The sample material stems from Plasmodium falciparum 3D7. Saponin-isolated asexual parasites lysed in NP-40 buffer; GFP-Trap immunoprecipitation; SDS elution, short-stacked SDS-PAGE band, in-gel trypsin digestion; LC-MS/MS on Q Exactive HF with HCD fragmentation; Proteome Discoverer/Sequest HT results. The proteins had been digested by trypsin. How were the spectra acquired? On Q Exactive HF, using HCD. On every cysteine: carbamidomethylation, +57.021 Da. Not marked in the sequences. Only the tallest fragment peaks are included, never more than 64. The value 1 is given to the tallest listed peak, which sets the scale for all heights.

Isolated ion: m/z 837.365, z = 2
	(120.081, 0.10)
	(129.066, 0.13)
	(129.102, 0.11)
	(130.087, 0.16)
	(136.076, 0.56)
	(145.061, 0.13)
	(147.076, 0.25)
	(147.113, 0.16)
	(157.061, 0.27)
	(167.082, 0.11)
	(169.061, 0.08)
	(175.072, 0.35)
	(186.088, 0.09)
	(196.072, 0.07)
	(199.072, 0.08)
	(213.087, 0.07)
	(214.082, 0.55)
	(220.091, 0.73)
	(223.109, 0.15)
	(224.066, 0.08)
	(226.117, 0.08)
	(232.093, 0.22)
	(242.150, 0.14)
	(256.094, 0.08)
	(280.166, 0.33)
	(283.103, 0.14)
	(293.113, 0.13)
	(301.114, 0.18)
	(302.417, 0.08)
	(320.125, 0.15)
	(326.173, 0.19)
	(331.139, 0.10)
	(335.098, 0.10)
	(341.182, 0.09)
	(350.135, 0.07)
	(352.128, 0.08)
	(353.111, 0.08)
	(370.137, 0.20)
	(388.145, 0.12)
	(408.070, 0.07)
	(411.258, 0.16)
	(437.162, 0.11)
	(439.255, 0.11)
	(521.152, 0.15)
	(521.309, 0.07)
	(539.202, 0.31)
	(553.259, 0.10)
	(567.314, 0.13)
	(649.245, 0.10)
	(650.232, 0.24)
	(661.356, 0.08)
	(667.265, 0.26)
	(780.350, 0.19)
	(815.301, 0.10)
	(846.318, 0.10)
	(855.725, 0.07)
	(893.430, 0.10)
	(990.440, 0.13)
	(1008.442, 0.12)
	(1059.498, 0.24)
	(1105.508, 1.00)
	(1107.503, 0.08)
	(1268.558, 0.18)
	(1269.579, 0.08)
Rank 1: unidentified
Observed mass: 1672.715 Da